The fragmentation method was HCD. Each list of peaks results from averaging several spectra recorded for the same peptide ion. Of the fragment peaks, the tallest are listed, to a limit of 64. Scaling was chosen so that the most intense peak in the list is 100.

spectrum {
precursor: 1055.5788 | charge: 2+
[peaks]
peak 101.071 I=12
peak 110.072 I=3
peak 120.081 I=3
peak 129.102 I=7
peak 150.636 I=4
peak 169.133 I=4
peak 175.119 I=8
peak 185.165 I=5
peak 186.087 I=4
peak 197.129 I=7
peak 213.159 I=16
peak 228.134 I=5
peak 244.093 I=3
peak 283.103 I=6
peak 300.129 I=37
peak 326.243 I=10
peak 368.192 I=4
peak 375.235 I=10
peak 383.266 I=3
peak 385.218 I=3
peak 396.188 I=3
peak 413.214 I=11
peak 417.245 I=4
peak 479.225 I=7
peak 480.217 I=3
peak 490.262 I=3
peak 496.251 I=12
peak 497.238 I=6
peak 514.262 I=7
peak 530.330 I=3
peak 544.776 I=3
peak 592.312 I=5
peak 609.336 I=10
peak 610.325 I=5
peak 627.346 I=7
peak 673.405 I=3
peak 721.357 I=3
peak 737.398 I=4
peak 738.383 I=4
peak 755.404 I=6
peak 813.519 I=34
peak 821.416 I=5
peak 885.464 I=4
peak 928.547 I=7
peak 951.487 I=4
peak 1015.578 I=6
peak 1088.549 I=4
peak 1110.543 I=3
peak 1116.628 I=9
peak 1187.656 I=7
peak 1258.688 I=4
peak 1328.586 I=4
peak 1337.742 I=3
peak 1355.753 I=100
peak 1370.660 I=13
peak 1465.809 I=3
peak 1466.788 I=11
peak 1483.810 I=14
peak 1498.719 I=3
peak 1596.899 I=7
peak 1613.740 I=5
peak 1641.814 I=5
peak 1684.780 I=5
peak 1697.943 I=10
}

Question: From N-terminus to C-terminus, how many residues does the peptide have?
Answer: Length: 20 residues.

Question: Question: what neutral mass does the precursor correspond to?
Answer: 2109.143 Da. Working: subtract the proton mass 1.00728 from the m/z, then multiply by 2.

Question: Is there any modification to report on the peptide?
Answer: Yes, this peptide has deamidation on N13.

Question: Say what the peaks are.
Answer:
* 1355.753 = y13
* 300.129 = b3
* 813.519 = y7
* 1483.810 = y14
* 496.251 = b5-H2O
* 101.071 = Q immonium
* 413.214 = b4
* 1466.788 = y14-NH3
* 1697.943 = y16
* 609.336 = b6-H2O
* 1116.628 = y10
* 175.119 = y1
* 1596.899 = y15
* 514.262 = b5
* 1187.656 = y11
* 928.547 = y8
* 627.346 = b6
* 1015.578 = y9
* 283.103 = b3-NH3
* 497.238 = b5-NH3
* 755.404 = b7
* 610.325 = b6-NH3
* 368.192 = internal QPAA
* 738.383 = b7-NH3
* 417.245 = y3
* 737.398 = b7-H2O
* 186.087 = internal GQ
* 1337.742 = y13-H2O
* 396.188 = b4-NH3
* 385.218 = a4
* 530.330 = y4
* 1465.809 = y14-H2O

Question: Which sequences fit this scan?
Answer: NGQITLQPAATSN[+0.9840]GLLLLER
Confidence: 99%
Also possible: nothing close

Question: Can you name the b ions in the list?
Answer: b3, b4, b5, b6 and b7.

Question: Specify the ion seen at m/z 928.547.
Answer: The peak at m/z 928.547 comes from y8, that is, the last 8 residues (NGLLLLER), charge 1+.

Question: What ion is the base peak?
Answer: mz=1355.753; ion=y13; description=the last 13 residues (PAATSNGLLLLER), charge 1+